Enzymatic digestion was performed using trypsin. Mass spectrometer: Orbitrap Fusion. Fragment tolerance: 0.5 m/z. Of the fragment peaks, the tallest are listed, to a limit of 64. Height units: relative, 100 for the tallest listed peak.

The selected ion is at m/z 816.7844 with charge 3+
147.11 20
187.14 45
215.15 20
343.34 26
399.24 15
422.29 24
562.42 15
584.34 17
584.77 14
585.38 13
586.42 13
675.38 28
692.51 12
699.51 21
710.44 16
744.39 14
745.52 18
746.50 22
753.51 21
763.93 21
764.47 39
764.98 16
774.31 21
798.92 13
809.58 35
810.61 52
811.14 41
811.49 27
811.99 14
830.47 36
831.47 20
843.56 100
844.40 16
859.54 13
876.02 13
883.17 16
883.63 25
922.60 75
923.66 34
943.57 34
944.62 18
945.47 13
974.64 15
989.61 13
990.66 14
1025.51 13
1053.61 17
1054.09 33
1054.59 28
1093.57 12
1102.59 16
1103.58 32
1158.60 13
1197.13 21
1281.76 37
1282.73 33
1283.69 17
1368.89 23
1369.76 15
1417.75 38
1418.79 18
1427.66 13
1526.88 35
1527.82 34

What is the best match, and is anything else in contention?
ELRPLTVIPFDSHLMINEPVK
ID confidence: high

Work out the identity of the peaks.
y1 (147.11) | a2 (215.15) | y3 (343.34) | b3 (399.24) | y5 (586.42) | b6-H2O (692.51) | y6 (699.51) | b6 (710.44) | b13^2 (753.51) | y13^2 (763.93) | b7 (809.58) | parent-H2O^3 (811.14) | y7 (830.47) | y7+i (831.47) | b8 (922.60) | b8+i (923.66) | y8 (943.57) | y8+i (944.62) | y18^2 (1025.51) | b18^2 (1053.61) | y19^2 (1103.58) | b11 (1281.76) | b12 (1368.89) | b12+i (1369.76) | y13 (1526.88) | y13+i (1527.82)

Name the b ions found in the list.
b3, b6, b7, b8, b11, b12, b13 and b18.

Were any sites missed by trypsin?
No.